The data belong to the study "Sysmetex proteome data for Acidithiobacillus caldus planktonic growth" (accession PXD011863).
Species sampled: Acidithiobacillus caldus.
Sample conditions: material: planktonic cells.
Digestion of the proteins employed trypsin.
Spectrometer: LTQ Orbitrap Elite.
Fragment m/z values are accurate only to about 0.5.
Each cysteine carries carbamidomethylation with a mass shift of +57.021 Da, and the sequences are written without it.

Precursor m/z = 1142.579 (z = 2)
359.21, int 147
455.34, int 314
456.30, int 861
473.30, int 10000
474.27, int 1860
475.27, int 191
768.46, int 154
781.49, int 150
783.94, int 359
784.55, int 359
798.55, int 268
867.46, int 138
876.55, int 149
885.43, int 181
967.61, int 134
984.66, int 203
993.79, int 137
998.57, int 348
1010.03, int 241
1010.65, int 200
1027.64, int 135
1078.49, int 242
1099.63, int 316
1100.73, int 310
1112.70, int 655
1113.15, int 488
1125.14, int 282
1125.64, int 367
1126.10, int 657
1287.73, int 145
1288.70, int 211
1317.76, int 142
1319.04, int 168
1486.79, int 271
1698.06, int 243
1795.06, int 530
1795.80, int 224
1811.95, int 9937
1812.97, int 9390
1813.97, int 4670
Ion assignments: 473.30 y4, 798.55 y7 +PID, 885.43 y8 +S, 998.57 y9 +L, 1317.76 y11 +YR, 1010.03 y17²⁺, 1486.79 b12, 1811.95 b15 +PID, 359.21 y3-NH3, 455.34 y4-H2O, 456.30 y4-NH3, 867.46 y8-H2O, 1112.70 b9-H2O, 1795.06 b15-NH3, 474.27 y4 isotope, 1812.97 b15 isotope
Top candidate: HQTMLINEYRLSPIDPNSR
Confidence: 90%
Also possible: none
Theoretical neutral mass: 2283.1430 Da | Source protein: Probable Fe(2+)-trafficking protein (BAE27_08025, A0A1E7YMZ2) | Order taken from the database: H1-Q2, T3-E8, Y9-R10, P13-D15, P16-R19